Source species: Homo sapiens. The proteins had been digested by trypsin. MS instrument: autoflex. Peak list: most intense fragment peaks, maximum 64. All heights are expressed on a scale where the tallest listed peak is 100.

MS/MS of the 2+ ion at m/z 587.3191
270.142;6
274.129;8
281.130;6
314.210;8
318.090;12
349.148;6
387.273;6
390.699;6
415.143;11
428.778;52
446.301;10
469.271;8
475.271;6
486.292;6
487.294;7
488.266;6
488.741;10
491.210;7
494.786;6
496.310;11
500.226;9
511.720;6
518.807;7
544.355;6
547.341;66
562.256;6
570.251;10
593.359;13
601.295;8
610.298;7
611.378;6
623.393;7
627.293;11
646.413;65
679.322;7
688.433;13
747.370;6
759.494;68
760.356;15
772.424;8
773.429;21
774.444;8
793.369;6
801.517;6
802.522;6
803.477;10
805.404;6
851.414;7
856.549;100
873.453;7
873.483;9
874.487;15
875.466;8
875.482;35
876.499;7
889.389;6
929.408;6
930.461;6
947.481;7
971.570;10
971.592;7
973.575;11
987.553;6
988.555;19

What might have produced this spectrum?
{"SDDPIVTSLVK": 0.99}

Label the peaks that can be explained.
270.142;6 unknown
274.129;8 unknown
281.130;6 unknown
314.210;8 unknown
318.090;12 b3
349.148;6 unknown
387.273;6 unknown
390.699;6 unknown
415.143;11 b4
428.778;52 y8++
446.301;10 y4
469.271;8 unknown
475.271;6 unknown
486.292;6 y9++
487.294;7 unknown
488.266;6 unknown
488.741;10 unknown
491.210;7 unknown
494.786;6 unknown
496.310;11 unknown
500.226;9 unknown
511.720;6 unknown
518.807;7 unknown
544.355;6 unknown
547.341;66 y5
562.256;6 unknown
570.251;10 unknown
593.359;13 unknown
601.295;8 unknown
610.298;7 unknown
611.378;6 int. PIVTSL
623.393;7 unknown
627.293;11 b6
646.413;65 y6
679.322;7 unknown
688.433;13 unknown
747.370;6 unknown
759.494;68 y7
760.356;15 unknown
772.424;8 unknown
773.429;21 unknown
774.444;8 unknown
793.369;6 unknown
801.517;6 unknown
802.522;6 unknown
803.477;10 unknown
805.404;6 unknown
851.414;7 unknown
856.549;100 y8
873.453;7 unknown
873.483;9 unknown
874.487;15 unknown
875.466;8 unknown
875.482;35 unknown
876.499;7 unknown
889.389;6 unknown
929.408;6 unknown
930.461;6 unknown
947.481;7 unknown
971.570;10 y9
971.592;7 unknown
973.575;11 unknown
987.553;6 unknown
988.555;19 unknown

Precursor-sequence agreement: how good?
The expected m/z is 587.3217, making the error -4.4 ppm.